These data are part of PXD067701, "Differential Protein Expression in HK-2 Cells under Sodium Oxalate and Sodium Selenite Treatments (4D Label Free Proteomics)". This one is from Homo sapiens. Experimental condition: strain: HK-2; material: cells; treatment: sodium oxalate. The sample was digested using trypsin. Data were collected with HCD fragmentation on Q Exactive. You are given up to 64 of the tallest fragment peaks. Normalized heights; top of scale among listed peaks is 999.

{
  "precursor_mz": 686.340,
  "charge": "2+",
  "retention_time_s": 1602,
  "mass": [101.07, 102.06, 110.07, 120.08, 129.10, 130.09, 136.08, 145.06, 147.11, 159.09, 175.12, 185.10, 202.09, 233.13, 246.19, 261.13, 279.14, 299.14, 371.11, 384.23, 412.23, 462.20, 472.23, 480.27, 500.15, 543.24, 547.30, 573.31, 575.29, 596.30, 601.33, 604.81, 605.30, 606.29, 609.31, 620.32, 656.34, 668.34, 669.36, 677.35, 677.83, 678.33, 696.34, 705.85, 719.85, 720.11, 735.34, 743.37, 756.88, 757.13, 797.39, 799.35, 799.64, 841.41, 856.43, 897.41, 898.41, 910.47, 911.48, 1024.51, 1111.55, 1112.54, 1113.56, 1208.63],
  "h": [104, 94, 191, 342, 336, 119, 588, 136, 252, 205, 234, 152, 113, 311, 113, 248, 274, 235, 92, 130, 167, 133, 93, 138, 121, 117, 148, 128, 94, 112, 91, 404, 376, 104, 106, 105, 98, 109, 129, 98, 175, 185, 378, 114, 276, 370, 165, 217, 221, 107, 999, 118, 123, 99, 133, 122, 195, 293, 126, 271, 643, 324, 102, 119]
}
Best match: YPSNITSETGFR (prob. 99%)
Chemical formula: C60H90N16O21
Matched intensity: 52%
Cleavages seen: 9 of 11
Cleavage: one end was not made by the enzyme
Stretches of unproven order: T9-F11
Ion assignments:
797.39	y7
1111.55	y10
136.08	immonium Y
604.81	y11^2+
696.34	y6
120.08	immonium F
233.13	a2
910.47	y8
1024.51	y9
261.13	b2
299.14	int. PSN
175.12	y1
678.33	y6-18
677.83	p-17^2+
412.23	int. PSNI
185.10	int. PS
547.30	a5
480.27	y4
462.20	b4
1208.63	y11
202.09	int. SN
596.30	y11-17^2+
609.31	y5
677.35	p-18^2+
102.06	immonium E
575.29	b5